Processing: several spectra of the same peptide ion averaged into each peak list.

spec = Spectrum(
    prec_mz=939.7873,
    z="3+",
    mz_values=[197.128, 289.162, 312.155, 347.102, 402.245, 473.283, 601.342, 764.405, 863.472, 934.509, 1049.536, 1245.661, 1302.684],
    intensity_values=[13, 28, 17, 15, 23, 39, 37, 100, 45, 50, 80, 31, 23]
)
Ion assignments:
y2+	289.162
y3+	402.245
y4+	473.283
y5+	601.342
y6+	764.405
y7+	863.472
y8+	934.509
y9+	1049.536
y11+	1245.661
y12+	1302.684
PV internal	197.128
PVD internal	312.155
C[Carbamidomethyl]GE internal	347.102
Candidate: LAC[Carbamidomethyl]GEEVKAEAAN[Deamidated]GNGPVDAVYQAINR
How sure: 55%
Competing matches: LAC[Carbamidomethyl]GEEVKAEAANGN[Deamidated]GPVDAVYQAINR [35%]
Same sequence; the site is what is uncertain.
Species: Escherichia coli

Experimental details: The specimen is from Escherichia coli. Dissociation method: HCD.